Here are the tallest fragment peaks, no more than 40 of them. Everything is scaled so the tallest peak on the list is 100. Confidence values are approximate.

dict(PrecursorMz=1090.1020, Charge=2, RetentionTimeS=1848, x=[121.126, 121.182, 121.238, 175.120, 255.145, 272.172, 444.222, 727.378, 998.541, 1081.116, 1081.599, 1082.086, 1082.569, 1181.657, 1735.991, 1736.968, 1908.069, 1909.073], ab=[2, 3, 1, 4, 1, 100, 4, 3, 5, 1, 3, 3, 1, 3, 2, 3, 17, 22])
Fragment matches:
| m/z | ion |
|---|---|
| 175.120 | y1 |
| 272.172 | y2 |
| 444.222 | y4 |
| 998.541 | y9 |
| 1181.657 | b11 |
| 1735.991 | b16 |
| 255.145 | y2-NH3 |
Peptide: LKNLGAEIVQDGLRIDGDPR
Confidence: 0.90
Mods: none
Elemental formula: C93H159N29O31
Calculated mass: 2178.1757 Da
Cleavages seen: 4 of 19
Protein match: Flavodoxin (DVU_2680, P00323)
Position in protein: 112-131
Species: Nitratidesulfovibrio vulgaris
Precursor neutral mass: 2178.189 Da
Stretches of unproven order: L1-D11, G12-D16, G17-D18

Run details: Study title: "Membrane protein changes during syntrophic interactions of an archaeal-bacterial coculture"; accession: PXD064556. The study's record names Nitratidesulfovibrio vulgaris str. Hildenborough and Methanococcus maripaludis S2. Cleavage enzyme: trypsin. Spectra were recorded on Orbitrap Exploris 480 using HCD fragmentation.